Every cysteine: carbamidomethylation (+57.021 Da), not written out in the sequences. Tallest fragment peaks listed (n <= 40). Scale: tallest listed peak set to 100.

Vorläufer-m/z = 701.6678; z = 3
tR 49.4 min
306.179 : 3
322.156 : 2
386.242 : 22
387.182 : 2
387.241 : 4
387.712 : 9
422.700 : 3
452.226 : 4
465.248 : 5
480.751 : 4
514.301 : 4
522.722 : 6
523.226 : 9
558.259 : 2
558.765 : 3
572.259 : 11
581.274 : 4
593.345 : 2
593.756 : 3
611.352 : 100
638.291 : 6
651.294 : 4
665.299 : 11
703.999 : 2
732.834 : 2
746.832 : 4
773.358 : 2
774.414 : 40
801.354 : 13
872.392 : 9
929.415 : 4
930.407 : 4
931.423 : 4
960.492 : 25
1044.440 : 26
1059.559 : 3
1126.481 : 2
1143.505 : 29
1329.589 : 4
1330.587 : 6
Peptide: SNHIEGYAGDVWYPQPAAK, 99%
Elemental formula: C96H135N25O29; Monoisotopic mass: 2101.9858 Da; Precursor error: -2.0 ppm; Bonds covered: 12 of 18; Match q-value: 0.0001
Identified fragments: y6(2+) = 306.179, y4 = 386.242, y7(2+) = 387.712, b4 = 452.226, int PQPAA = 465.248, y8(2+) = 480.751, y5 = 514.301, b10(2+) = 522.722, b11(2+) = 572.259, b5 = 581.274, y6 = 611.352, b6 = 638.291, b12(2+) = 665.299, b13(2+) = 746.832, a7 = 773.358, y7 = 774.414, b7 = 801.354, b8 = 872.392, b9 = 929.415, y8 = 960.492, b10 = 1044.440, y9 = 1059.559, b11-17 = 1126.481, b11 = 1143.505, b12 = 1329.589, b12 isotope = 1330.587

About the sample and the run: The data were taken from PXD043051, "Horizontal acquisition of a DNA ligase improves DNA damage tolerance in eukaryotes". The specimen is from Adineta vaga. Conditions of this sample: material: whole animal soluble protein extract. Proteolysis was carried out with trypsin. MS/MS acquired on timsTOF Pro.